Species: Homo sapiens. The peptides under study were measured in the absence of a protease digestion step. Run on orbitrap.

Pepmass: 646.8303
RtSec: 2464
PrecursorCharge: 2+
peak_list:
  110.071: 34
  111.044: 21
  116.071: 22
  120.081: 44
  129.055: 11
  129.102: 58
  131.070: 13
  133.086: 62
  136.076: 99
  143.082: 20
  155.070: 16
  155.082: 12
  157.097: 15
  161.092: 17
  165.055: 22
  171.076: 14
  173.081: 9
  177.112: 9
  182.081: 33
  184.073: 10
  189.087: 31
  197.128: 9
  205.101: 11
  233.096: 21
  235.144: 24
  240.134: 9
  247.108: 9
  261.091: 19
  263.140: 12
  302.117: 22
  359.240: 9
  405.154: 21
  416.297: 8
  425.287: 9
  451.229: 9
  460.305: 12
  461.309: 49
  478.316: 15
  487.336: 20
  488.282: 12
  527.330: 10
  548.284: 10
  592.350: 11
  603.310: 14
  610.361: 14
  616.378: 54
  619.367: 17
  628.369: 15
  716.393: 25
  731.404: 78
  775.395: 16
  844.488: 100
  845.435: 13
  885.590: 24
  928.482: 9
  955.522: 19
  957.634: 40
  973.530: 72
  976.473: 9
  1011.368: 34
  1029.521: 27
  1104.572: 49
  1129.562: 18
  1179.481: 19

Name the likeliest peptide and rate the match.
STMELDEALRK
Posterior probability: 99%

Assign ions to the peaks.
416.297 [y3] | 487.336 [y4] | 616.378 [y5] | 731.404 [y6] | 844.488 [y7] | 973.530 [y8] | 1104.572 [y9] | 603.310 [y10++] | 189.087 [b2] | 129.102 [y1-H2O] | 955.522 [y8-H2O] | 171.076 [b2-H2O] | 302.117 [b3-H2O] | 161.092 [a2]

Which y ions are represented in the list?
y3, y4, y5, y6, y7, y8, y9 and y10.

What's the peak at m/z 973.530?
Peak at m/z 973.530, assigned y8: the last 8 residues (ELDEALRK), charge 1+.

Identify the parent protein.
IQ motif and SEC7 domain-containing protein 1 (IQSEC1, Q6DN90), residues 600 to 610.